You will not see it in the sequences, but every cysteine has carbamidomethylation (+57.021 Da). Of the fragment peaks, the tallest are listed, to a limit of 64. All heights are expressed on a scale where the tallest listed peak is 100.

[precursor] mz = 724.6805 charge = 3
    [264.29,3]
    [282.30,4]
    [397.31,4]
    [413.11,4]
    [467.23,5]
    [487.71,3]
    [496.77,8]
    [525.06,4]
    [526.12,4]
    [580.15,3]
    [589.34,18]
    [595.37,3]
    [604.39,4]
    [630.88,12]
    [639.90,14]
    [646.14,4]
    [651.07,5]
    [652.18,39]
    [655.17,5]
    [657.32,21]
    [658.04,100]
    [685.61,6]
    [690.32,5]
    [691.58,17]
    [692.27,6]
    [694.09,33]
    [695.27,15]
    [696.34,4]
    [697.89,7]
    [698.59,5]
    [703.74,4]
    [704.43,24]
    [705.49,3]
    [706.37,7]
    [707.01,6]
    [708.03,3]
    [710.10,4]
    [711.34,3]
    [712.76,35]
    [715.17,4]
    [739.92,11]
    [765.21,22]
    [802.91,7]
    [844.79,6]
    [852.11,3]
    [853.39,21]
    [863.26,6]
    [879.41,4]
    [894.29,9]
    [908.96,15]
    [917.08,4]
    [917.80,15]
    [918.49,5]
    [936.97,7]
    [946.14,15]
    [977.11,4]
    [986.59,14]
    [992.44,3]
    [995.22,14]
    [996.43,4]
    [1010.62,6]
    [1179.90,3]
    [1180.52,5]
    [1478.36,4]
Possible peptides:
1. VTHETSAHEGQTEAPSIDEK[Label:13C(6)] - 0.99
Modifications: a heavy SILAC label on K20; Formula: C83[13C]6H140N26O37; Precursor mass error: +5.6 ppm; Intensity explained: 67%; Backbone bonds with an ion: 13 of 19; Order not fixed by the main ion series: S6-H8, P15-D18, E19-K20
Matched peaks: 694.09 y6; 765.21 y7; 894.29 y8; 995.22 y9; 1180.52 y11; 802.91 y15^2+; 853.39 y16^2+; 917.80 y17^2+; 986.59 y18^2+; 658.04 y18^3+; 691.58 y19^3+; 467.23 b4; 863.26 b8; 992.44 b9; 496.77 b9^2+; 525.06 b10^2+; 589.34 b11^2+; 639.90 b12^2+; 704.43 b13^2+; 1478.36 b14; 739.92 b14^2+; 946.14 b18^2+; 908.96 y17-H2O^2+; 630.88 b12-H2O^2+ or b18^3+; 652.18 y18-H2O^3+ or y18-NH3^3+; 695.27 y6 isotope

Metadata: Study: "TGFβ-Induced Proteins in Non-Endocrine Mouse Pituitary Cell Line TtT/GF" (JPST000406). The sample originates from Mus musculus. Experimental condition: strain: TtT/GF; material: cultured cells; silac mix: vehicle (light) and SB431542 TGFβ receptor I inhibitor (heavy); fraction: fraction 4. The enzyme used for digestion was trypsin. The instrument in this experiment was LTQ Orbitrap. Expect fragment mass errors of up to 0.5 m/z.